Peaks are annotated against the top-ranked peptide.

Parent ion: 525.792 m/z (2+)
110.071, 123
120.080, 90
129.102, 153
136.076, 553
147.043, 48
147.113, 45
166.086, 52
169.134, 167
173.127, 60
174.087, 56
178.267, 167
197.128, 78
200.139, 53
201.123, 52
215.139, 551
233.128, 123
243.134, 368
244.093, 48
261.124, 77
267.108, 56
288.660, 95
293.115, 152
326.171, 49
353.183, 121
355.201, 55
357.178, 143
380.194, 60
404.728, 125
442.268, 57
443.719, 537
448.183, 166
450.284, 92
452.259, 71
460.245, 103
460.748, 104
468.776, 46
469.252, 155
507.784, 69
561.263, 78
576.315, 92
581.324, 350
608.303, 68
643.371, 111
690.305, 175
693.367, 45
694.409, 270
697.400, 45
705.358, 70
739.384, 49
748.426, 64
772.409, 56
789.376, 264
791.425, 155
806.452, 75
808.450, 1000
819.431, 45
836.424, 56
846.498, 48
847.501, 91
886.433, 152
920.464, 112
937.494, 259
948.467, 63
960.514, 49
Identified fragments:
* 166.086 = y1 +F
* 450.284 = y3 +RK
* 581.324 = y4 +M
* 694.409 = y5 +I
* 808.450 = y6 +N
* 404.728 = y6^2+
* 937.494 = y7 +E
* 469.252 = y7^2+
* 243.134 = b2 +LE
* 357.178 = b3 +N
* 791.425 = y6-17
* 920.464 = y7-17
* 460.245 = y7-18^2+
* 739.384 = b6-18
* 215.139 = a2
* 244.093 = EN internal
* 120.080 = imm F
* 460.748 = y7-18^2+ iso1
Best match: LENIMRKF
Assignment confidence: almost certain, 99%
Also possible: none found
PTMs: none; Calculated mass: 1049.5692 Da; Matched intensity: 45%; Cleavages seen: 6 of 7; Observed mass: 1049.569 Da
Probable second peptide in the scan: YPVEIHEY, 2+, precursor 525.25. Ions: b2 261.124, y3 448.183, y4 561.263, y5 690.305, y6 789.376, y7 886.433

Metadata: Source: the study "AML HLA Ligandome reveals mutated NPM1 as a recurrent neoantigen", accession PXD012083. The analysed material came from Homo sapiens. Experimental condition: clinical group: acute myeloid leukemia; extract: HLA-bound peptides (immunoprecipitation). Enzyme field: none; sample not digested. Which fragmentation method? HCD.